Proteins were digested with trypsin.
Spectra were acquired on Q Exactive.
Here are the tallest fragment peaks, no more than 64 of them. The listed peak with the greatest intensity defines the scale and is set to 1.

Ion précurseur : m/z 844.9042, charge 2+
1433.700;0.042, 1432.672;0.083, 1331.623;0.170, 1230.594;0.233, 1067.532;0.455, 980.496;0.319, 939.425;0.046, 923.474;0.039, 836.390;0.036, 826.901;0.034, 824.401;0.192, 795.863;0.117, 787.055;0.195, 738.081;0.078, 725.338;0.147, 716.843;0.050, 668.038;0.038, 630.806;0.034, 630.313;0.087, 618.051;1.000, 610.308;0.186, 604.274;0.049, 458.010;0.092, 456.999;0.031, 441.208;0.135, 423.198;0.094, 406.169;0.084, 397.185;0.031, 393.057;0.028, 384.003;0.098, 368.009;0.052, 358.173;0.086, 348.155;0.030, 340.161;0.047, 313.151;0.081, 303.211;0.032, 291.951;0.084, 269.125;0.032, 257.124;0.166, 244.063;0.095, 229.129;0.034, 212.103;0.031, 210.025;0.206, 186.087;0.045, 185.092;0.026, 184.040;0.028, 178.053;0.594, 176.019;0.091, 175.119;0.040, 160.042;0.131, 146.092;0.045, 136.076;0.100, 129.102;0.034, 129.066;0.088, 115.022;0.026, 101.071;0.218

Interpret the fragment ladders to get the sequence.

Neutral precursor mass: 1687.794 Da, from m/z 844.9042 at charge 2+.

In the y series, reading runs from the C-terminus and begins at water plus a proton (19.018):
y2 303.211: +284.193 = tentatively K + R, order unknown
y4 610.308: +307.097 = tentatively C(+57.02) + F, order unknown
y5 725.338: +115.030 = D
y6 824.401: +99.063 = V
y7 923.474: +99.073 = V
y8 980.496: +57.022 = G
y9 1067.532: +87.036 = S
y10 1230.594: +163.062 = Y
y11 1331.623: +101.029 = T
y12 1432.672: +101.049 = T
Remaining mass between the last y ion and MH+: 256.13 = possibly Q + Q

Here is the b series, read from the N-terminus and starting from a proton (1.007):
b ion 129.066: +128.059 = tentatively Q, or A + G, order unknown
b ion 257.124: +128.058 = Q
b ion 358.173: +101.049 = T

Putting the steps together: <gap 128.059>QTTYSGVVD<gap 307.097><gap 284.193>. This is not a full sequence.

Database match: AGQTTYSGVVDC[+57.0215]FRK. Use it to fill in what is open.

128.059 = AG (calculated 128.059)
307.097 = C[+57.0215]F (calculated 307.099)
284.193 = RK (calculated 284.196)
The whole peptide comes to 1687.799 Da, against 1687.794 measured.

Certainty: 99%
Fragment assignments:
a2+ 101.071
b2+ 129.066
y1-H2O+ 129.102
Imm-Y 136.076
int(GQ) 186.087
a3+ 229.129
b3+ 257.124
y2+ 303.211
b4-H2O+ 340.161
b4+ 358.173
b5-H2O+ 441.208
b6-H2O+ 604.274
y4+ 610.308
y12++ 716.843
y5+ 725.338
y6+ 824.401
prec-NH3++ 836.390
y7+ 923.474
y8+ 980.496
y9+ 1067.532
y10+ 1230.594
y11+ 1331.623
y12+ 1432.672